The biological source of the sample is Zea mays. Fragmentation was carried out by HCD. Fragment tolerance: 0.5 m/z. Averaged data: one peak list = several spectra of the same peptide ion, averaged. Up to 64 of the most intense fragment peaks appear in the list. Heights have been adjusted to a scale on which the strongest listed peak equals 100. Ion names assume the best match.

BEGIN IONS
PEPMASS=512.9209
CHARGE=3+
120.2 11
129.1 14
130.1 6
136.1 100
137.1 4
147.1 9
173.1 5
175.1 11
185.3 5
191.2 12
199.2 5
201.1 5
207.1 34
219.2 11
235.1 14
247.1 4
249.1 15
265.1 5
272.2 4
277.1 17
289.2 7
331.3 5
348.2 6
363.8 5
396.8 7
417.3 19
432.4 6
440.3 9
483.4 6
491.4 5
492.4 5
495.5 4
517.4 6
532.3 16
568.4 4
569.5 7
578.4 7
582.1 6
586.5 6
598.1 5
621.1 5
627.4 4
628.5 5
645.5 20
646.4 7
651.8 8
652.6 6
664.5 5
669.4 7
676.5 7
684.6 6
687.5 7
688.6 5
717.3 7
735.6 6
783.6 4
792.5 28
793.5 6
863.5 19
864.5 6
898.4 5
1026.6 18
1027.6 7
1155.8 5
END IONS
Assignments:
y1 +K	147.1
y3 +NR	417.3
y4 +N[+0.9840]	532.3
y5 +L	645.5
y6 +F	792.5
y6++	396.8
y7 +A	863.5
y7++	432.4
y8 +Y	1026.6
y9++ +E	578.4
y10++ +F	651.8
b2 +YA	235.1
y1-H2O	129.1
y5-H2O	627.4
a2	207.1
immonium F	120.2
immonium Y	136.1
y5 iso1	646.4
y6 iso1	793.5
y7 iso1	864.5
y8 iso1	1027.6
First choice: YAFEYAFLN[+0.9840]NRK (prob. 95%)
Calculated mass: 1535.7409 Da; Bond coverage: 9 of 11